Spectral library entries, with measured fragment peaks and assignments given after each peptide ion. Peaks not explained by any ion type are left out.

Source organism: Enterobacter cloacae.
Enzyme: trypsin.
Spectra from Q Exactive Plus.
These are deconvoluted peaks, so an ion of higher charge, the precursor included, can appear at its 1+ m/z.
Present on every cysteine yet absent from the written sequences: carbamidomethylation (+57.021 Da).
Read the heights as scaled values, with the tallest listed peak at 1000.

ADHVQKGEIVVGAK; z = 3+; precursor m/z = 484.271
1379.768:97 (y_13)
1264.740:452 (y_12)
1127.678:95 (y_11)
865.421:106 (b_8)
847.406:59 (b_8-H2O)
772.456:218 (y_8)
718.360:62 (b_7-H2O)
632.870:51 (y_12++)
586.394:160 (y_6)
551.259:113 (b_5)
506.300:71 (y_10-NH3++)
505.808:70 (y_10-H2O++)
489.755:59 (b_9++)
473.310:277 (y_5)
450.780:41 (y_9++)
423.200:119 (b_4)
374.241:292 (y_4)
324.131:256 (b_3)
306.120:73 (b_3-H2O)
275.171:248 (y_3)
253.093:58 (int(DH))
237.136:48 (int(HV))
228.135:56 (int(VQ))
218.150:55 (y_2)
200.140:99 (y_2-H2O)
187.072:76 (b_2)
159.077:125 (a_2)
147.113:273 (y_1)
130.087:250 (y_1-NH3)
129.103:1000 (y_1-H2O)
110.072:245 (imm. H)
102.055:54 (imm. E)
101.071:69 (imm. Q)
Match confidence: 99%

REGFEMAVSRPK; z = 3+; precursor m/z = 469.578
821.361:269 (b_7)
793.371:126 (a_7)
788.443:125 (y_7)
750.325:407 (b_6)
722.331:65 (a_6)
657.406:579 (y_6)
619.285:1000 (b_5)
591.289:139 (a_5)
586.369:617 (y_5)
490.243:348 (b_4)
487.300:538 (y_4)
462.248:75 (a_4)
343.209:36 (int(VSR))
343.173:63 (b_3)
310.145:32 (b_5++)
147.113:184 (y_1)
130.087:123 (y_1-NH3)
129.103:470 (y_1-H2O)
120.081:344 (imm. F)
112.087:32 (imm. R-NH3)
104.054:379 (imm. M)
102.056:177 (imm. E)
Match confidence: 99%

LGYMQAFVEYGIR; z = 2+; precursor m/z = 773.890
1433.698:80 (y_12)
1376.664:36 (y_11)
1213.608:366 (y_10)
1082.566:743 (y_9)
1065.542:204 (y_9-NH3)
1064.557:115 (y_9-H2O)
954.507:1000 (y_8)
883.470:764 (y_7)
736.401:358 (y_6)
637.333:248 (y_5)
508.291:240 (y_4)
491.267:28 (y_4-NH3)
465.215:37 (b_4)
437.224:39 (a_4)
423.172:43 (int(YMQ))
352.134:38 (int(GYM))
345.226:99 (y_3)
334.177:420 (b_3)
295.111:33 (int(YM))
267.117:76 (int(YM-CO))
260.108:133 (int(MQ))
229.119:44 (int(VE))
221.093:35 (int(GY))
219.113:54 (int(AF))
201.124:66 (int(VE-CO))
200.104:35 (int(QA))
193.098:33 (int(GY-CO))
175.120:127 (y_1)
171.113:63 (b_2)
143.118:28 (a_2)
136.076:859 (imm. Y)
120.081:61 (imm. F)
Match confidence: 99%

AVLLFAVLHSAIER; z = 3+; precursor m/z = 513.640
1368.804:149 (y_12)
1255.722:293 (y_11)
1142.635:760 (y_10)
1124.626:49 (y_10-H2O)
995.566:500 (y_9)
977.560:44 (y_9-H2O)
924.528:406 (y_8)
825.460:760 (y_7)
807.451:41 (y_7-H2O)
712.375:1000 (y_6)
695.353:27 (y_6-NH3)
694.365:73 (y_6-H2O)
575.316:437 (y_5)
544.350:53 (b_5)
516.357:25 (a_5)
488.285:63 (y_4)
445.283:81 (int(LLFA))
431.267:83 (int(LFAV))
417.243:22 (y_3)
397.283:25 (b_4)
374.245:80 (int(LLF))
332.198:165 (int(LFA))
318.182:155 (int(FAV))
304.163:24 (y_2)
284.198:217 (b_3)
261.160:95 (int(LF))
251.150:38 (int(LH))
233.165:77 (int(LF-CO))
227.176:173 (int(LL))
219.114:163 (int(FA))
213.160:47 (int(VL))
199.181:259 (int(LL-CO))
191.118:42 (int(FA-CO))
185.165:51 (int(VL-CO))
175.120:131 (y_1)
171.113:500 (b_2)
143.118:760 (a_2)
120.081:217 (imm. F)
110.072:91 (imm. H)
Match confidence: 99%